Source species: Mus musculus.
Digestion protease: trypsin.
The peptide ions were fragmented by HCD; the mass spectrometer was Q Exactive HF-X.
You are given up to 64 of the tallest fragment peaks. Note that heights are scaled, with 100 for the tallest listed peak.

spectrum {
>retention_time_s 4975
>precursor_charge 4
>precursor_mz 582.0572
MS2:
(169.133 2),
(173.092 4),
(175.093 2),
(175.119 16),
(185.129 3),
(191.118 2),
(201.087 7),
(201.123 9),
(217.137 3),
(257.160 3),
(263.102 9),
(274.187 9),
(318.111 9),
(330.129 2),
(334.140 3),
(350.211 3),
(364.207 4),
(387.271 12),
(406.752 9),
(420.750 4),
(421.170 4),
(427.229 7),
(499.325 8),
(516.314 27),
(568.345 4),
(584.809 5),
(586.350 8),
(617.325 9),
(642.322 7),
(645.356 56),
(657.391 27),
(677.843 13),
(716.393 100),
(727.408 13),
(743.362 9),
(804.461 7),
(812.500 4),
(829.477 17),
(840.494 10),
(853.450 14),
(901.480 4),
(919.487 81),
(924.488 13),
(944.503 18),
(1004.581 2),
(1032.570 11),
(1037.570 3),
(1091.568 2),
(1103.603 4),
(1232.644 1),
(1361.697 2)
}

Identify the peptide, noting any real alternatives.
KRLEEALMADMLAHVEELAR, 0.99

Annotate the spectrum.
y1 = 175.119, int. MAD = 318.111, int. EEA = 330.129, b6(2+) = 364.207, b7(2+) = 420.750, y7(2+) = 427.229, y10(2+) = 584.809, y5 = 617.325, y11(2+) = 642.322, y12(2+) = 677.843, y6 = 716.393, b6 = 727.408, y13(2+) = 743.362, a7 = 812.500, b7 = 840.494, y7 = 853.450, y8 = 924.488, y9 = 1037.570

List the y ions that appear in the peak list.
y1, y5, y6, y7, y8, y9, y10, y11, y12 and y13.

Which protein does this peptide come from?
Methyl-CpG-binding domain protein 3 (Mbd3, Q9Z2D8), residues 237 to 256.

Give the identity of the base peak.
mz=716.393; ion=y6; description=the last 6 residues (VEELAR), charge 1+